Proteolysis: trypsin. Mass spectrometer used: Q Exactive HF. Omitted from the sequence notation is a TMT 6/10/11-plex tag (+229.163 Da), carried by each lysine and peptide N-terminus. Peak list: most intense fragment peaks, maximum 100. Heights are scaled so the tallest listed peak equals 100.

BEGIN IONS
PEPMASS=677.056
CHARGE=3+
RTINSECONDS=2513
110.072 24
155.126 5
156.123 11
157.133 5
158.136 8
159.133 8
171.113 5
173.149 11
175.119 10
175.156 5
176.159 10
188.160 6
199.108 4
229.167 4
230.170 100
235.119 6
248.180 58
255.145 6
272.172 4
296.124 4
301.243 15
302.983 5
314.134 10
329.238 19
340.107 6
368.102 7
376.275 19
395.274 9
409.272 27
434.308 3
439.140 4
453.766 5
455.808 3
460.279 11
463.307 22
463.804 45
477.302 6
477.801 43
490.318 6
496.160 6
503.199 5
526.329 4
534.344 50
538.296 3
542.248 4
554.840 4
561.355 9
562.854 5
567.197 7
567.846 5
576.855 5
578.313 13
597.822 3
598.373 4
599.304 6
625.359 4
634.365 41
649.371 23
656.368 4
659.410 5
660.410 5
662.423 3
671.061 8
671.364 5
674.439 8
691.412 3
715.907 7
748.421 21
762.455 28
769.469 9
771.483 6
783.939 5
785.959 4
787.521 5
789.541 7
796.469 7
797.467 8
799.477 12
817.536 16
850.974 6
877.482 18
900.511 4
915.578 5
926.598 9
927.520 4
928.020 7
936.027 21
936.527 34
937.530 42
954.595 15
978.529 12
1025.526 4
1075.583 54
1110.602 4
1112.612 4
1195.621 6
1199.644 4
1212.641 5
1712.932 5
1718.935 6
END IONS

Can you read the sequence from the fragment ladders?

The 3+ precursor ion, m/z 677.056, has neutral mass 2028.146 Da.

y ladder (C-terminus first), start = water + proton (19.018):
y1 376.275: +357.257 = K(+229.16)
y2 463.307: +87.032 = S
y3 534.344: +71.037 = A
y4 649.371: +115.027 = D
y5 762.455: +113.084 = L/I
y6 877.482: +115.027 = D
y7 978.529: +101.047 = T
y8 1075.583: +97.054 = P
y9 1212.641: +137.058 = H
The gap from the last y ion to the whole peptide (MH+) is 816.51, which corresponds to an unresolved gap

b ladder from the N-terminus, baseline proton = 1.007:
b1 329.238: +328.231 = V with the terminal +229.16
b2 460.279: +131.041 = M
b3 817.536: +357.257 = K(+229.16)
b4 954.595: +137.059 = H

Assigned peptide VMKHPTDLDASK, theoretical mass 2028.165 Da. The mass differences alone cannot distinguish L from I.

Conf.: 99%
Assigned peaks: 110.072 = imm H, 171.113 = PT-CO internal, 199.108 = PT internal, 230.170 = intact tag, 235.119 = HP internal, 296.124 = PTD-H2O internal, 301.243 = a1, 314.134 = PTD internal, 329.238 = b1, 376.275 = y1, 409.272 = b3(2+), 460.279 = b2, 463.307 = y2, 477.801 = b4(2+), 526.329 = b5(2+), 534.344 = y3, 538.296 = y8(2+), 542.248 = PTDLD internal, 567.846 = b6-H2O(2+), 576.855 = b6(2+), 597.822 = y9-H2O(2+), 625.359 = b7-H2O(2+), 634.365 = b7(2+), 649.371 = y4, 671.061 = precursor-H2O(3+), 748.421 = b9(2+), 762.455 = y5, 783.939 = b10(2+), 789.541 = a3, 817.536 = b3, 850.974 = y11(2+), 877.482 = y6, 926.598 = a4, 954.595 = b4, 978.529 = y7, 1075.583 = y8, 1195.621 = y9-NH3, 1212.641 = y9